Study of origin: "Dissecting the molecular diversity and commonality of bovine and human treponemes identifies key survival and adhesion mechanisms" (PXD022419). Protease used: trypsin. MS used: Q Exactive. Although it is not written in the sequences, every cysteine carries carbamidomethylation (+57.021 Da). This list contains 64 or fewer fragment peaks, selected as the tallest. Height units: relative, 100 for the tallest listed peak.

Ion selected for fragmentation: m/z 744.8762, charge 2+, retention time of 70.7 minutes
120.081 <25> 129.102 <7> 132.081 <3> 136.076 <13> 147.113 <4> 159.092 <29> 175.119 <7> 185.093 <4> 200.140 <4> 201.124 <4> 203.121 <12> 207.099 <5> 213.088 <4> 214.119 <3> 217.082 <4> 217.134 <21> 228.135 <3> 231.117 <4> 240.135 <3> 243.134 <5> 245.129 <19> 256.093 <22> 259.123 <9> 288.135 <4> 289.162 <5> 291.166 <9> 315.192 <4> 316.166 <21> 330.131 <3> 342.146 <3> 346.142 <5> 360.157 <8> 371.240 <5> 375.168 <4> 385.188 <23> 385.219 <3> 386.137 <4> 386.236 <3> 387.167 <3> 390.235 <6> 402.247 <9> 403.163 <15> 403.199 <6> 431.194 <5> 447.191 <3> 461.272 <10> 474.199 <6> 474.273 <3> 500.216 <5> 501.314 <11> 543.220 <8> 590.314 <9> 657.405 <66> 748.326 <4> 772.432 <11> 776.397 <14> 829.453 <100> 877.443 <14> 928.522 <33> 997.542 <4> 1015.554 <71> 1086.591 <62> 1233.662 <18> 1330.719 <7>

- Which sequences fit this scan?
  [Carbamyl]-DPFASVGDGVVLNR (confidence 85%)

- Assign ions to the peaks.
  175.119	y1
289.162	y2
402.247	y3
501.314	y4
657.405	y6
772.432	y7
829.453	y8
928.522	y9
1015.554	y10
1086.591	y11
1233.662	y12
1330.719	y13
256.093	b2
403.163	b3
474.199	b4
385.219	y3-NH3
997.542	y10-H2O
543.220	b5-H2O
375.168	a3
200.140	internal-LN-CO
217.134	internal-PF-CO
228.135	internal-LN
245.129	internal-PF
316.166	internal-PFA
403.199	internal-PFAS
120.081	imm(F)

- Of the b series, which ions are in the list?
  b2, b3 and b4.

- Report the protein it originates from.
  Arginine deiminase (arcA, A0AAE6IX00, Treponema phagedenis), residues 162 to 175.

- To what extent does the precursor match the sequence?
  A theoretical m/z of 744.8757 puts the error at +0.7 ppm.